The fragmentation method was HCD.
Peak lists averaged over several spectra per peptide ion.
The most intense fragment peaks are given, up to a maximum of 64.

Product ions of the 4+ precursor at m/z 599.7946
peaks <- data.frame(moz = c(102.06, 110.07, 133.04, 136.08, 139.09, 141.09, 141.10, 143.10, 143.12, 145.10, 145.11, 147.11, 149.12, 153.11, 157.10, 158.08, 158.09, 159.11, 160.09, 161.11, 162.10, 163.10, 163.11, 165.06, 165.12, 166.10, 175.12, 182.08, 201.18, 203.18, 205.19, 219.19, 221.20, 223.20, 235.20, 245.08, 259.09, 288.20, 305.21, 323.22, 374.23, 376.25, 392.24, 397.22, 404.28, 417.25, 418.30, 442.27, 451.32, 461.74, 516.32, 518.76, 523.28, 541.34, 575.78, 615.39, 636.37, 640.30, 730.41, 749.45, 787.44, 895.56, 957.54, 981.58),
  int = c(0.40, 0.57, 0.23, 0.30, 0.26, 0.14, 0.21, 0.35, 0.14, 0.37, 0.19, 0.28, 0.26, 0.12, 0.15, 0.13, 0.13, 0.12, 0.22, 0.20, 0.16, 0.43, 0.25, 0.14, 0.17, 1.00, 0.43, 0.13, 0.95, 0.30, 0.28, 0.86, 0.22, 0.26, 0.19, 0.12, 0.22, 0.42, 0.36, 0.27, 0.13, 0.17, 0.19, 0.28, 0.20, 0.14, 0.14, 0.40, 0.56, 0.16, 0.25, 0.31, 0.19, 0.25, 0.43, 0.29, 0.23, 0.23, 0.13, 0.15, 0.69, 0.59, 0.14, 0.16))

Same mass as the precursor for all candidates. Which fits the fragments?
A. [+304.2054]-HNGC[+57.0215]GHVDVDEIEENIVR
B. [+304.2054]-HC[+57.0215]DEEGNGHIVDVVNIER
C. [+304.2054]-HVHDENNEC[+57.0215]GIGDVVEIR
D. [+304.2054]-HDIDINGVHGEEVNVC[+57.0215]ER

C ([+304.2054]-HVHDENNEC[+57.0215]GIGDVVEIR). The b and y ions that match come to 2 for A, 3 for B, 15 for C and 2 for D.

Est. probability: 99%
Matched peaks:
  102.06 E immonium
  110.07 H immonium
  133.04 C(cam) immonium
  158.09 y1-NH3
  175.12 y1
  288.20 y2
  305.21 intact tag
  397.22 b4++
  417.25 y3
  442.27 b1
  461.74 b5++
  516.32 y4
  518.76 b6++
  541.34 b2
  575.78 b7++
  615.39 y5
  640.30 b8++
  730.41 y6
  787.44 y7
  957.54 y9